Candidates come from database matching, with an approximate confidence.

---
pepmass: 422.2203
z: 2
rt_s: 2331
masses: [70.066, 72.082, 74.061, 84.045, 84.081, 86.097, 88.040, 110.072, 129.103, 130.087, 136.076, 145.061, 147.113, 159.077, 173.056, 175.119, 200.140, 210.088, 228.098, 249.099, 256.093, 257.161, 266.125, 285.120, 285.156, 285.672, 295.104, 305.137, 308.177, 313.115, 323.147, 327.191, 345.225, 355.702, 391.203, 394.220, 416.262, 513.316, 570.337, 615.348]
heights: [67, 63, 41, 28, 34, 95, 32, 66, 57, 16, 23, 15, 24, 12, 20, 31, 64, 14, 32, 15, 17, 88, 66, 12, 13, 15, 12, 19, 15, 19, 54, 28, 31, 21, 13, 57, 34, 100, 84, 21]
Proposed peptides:
#1 DGTGPAGLR - 0.99
Mods: none
Calculated monoisotopic mass: 842.4246 Da
Matched intensity: 51%
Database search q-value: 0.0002
From protein: Phagosome assembly factor 1 (PHAF1, Q9BSU1)
Residues: 206-214
Taxon: Homo sapiens
Order taken from the database: D1-G2, G7-L8
Annotation:
70.066: immonium P
74.061: immonium T
86.097: immonium L/I
88.040: a1
145.061: a2
159.077: internal GT
173.056: b2
175.119: y1
256.093: b3-18
257.161: y5^2
285.672: y6^2
313.115: b4-18
327.191: y7-18^2
345.225: y3
355.702: y8-18^2
416.262: y4
513.316: y5
570.337: y6

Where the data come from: The study's record names Homo sapiens and Mus musculus. Proteolysis: trypsin. The experiment used Q Exactive as its mass spectrometer.